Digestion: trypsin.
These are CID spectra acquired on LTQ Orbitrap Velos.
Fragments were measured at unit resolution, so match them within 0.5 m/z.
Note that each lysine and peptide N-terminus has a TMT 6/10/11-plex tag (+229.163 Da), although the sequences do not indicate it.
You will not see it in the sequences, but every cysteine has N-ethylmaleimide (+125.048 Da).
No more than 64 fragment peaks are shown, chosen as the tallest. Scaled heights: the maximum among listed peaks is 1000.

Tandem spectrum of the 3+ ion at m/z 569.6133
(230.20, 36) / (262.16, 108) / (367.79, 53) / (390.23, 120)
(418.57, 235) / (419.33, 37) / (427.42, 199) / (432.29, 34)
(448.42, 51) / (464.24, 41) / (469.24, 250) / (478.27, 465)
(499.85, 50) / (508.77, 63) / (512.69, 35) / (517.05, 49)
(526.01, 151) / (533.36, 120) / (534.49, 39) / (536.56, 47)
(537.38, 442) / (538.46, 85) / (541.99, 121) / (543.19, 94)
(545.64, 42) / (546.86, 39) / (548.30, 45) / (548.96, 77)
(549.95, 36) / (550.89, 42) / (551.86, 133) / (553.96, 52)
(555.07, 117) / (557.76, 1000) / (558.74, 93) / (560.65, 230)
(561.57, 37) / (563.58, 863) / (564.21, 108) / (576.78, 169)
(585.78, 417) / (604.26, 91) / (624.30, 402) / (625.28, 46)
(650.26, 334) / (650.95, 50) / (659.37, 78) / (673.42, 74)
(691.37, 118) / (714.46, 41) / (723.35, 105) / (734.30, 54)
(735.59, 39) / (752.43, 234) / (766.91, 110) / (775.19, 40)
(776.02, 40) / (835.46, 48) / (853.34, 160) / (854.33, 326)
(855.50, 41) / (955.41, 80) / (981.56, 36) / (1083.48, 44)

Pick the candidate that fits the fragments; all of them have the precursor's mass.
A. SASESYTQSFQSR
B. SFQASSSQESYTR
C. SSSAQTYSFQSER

A = SASESYTQSFQSR.

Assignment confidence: 99%
Peak annotations: y2 at 262.16 | y3 at 390.23 | y7++ at 427.42 | b7-H2O++ at 469.24 | b7++ at 478.27 | y8++ at 508.77 | b8-H2O++ at 533.36 | y4 at 537.38 | y4 iso1 at 538.46 | parent-H2O+++ at 563.58 | b9-H2O++ at 576.78 | b9++ at 585.78 | b4 at 604.26 | y5 at 624.30 | y5 iso1 at 625.28 | b10-H2O++ at 650.26 | b10++ at 659.37 | b5-H2O at 673.42 | b5 at 691.37 | b11-H2O++ at 714.46 | b11++ at 723.35 | y6 at 752.43 | b12++ at 766.91 | y7-H2O at 835.46 | y7 at 853.34 | b6 at 854.33 | b6 iso1 at 855.50 | b7 at 955.41 | b8 at 1083.48